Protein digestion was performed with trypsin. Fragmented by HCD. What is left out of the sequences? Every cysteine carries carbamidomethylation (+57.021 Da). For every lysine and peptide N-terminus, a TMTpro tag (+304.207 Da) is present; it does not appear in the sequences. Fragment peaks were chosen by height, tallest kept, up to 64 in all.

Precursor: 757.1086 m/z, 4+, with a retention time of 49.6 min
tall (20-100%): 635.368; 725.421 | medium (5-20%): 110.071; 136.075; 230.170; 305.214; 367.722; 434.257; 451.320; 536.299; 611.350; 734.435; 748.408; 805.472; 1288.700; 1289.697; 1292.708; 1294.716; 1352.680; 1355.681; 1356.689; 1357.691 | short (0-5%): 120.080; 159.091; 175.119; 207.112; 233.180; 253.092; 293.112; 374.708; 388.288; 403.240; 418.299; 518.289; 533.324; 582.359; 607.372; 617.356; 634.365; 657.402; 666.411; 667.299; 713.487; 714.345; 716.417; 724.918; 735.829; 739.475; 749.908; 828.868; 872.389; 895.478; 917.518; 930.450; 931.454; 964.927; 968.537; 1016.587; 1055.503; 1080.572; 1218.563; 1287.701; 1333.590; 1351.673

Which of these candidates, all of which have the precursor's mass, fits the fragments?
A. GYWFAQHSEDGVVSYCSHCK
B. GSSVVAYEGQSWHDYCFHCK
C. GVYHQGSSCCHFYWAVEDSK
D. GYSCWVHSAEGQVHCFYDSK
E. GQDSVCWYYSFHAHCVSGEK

It's B: GSSVVAYEGQSWHDYCFHCK.

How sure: firm
Assignments:
- 110.071: imm(H)
- 120.080: imm(F)
- 136.075: imm(Y)
- 159.091: imm(W)
- 253.092: internal-HD
- 293.112: internal-YE
- 305.214: intact tag
- 374.708: y(3)(2+)
- 451.320: y(1)
- 518.289: b(3)-18
- 536.299: b(3)
- 607.372: a(4)
- 611.350: y(2)
- 617.356: b(4)-18
- 635.368: b(4)
- 667.299: y(7)(2+)
- 716.417: b(5)-18
- 734.435: b(5)
- 735.829: y(8)(2+)
- 748.408: y(3)
- 805.472: b(6)
- 828.868: y(9)(2+)
- 872.389: y(10)(2+)
- 895.478: y(4)
- 964.927: y(12)(2+)
- 968.537: b(7)
- 1055.503: y(5)
- 1218.563: y(6)
- 1333.590: y(7)
- 1351.673: b(11)-18